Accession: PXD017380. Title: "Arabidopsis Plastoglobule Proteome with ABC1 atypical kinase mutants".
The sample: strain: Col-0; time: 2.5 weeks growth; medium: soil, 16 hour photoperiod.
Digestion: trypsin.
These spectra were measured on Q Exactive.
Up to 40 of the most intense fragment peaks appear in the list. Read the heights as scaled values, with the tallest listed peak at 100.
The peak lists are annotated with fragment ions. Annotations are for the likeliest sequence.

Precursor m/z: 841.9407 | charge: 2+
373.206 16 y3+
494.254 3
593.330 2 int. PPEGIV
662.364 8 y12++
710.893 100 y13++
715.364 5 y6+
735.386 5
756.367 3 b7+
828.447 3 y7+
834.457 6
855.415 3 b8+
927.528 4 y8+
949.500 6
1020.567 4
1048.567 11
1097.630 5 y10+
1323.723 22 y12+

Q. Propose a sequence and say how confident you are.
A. FDPPEGIVIENVPEK [0.99]

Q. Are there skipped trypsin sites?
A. There are none.

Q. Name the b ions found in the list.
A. b7 and b8.

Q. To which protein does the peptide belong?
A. L-ascorbate peroxidase T, chloroplastic (APXT, Q42593), residues 343 to 357; the same sequence is also encoded elsewhere (other genes: 6).

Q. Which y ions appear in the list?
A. y3, y6, y7, y8, y10, y12 and y13.